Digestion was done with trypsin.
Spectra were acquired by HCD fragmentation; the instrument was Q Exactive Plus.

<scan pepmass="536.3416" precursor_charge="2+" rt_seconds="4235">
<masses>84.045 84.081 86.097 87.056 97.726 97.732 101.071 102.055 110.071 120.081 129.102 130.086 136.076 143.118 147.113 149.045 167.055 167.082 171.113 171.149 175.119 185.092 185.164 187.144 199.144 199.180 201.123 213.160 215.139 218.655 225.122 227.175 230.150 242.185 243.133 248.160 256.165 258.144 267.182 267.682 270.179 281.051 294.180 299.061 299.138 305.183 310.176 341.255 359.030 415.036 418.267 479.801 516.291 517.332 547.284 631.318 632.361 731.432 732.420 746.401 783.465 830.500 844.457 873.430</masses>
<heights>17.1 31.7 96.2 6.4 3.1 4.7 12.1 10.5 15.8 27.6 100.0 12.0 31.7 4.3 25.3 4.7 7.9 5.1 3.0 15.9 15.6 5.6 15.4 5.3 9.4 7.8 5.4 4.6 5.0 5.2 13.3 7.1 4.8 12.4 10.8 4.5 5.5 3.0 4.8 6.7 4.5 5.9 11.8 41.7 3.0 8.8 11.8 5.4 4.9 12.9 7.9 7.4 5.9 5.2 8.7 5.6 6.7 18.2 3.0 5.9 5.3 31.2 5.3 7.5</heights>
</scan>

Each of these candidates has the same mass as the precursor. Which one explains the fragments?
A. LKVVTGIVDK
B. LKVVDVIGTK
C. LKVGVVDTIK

The answer is B, LKVVDVIGTK. Looking at matched b and y ions, we get 7 for A, 11 for B and 6 for C.

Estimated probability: 0.99
Annotated peaks: 147.113 (y1) | 248.160 (y2) | 305.183 (y3) | 418.267 (y4) | 517.332 (y5) | 632.361 (y6) | 731.432 (y7) | 830.500 (y8) | 479.801 (y9++) | 242.185 (b2) | 341.255 (b3) | 129.102 (y1-H2O) | 130.086 (y1-NH3) | 230.150 (y2-H2O) | 270.179 (int VIG) | 84.081 (Imm-K-NH3) | 86.097 (Imm-L/I)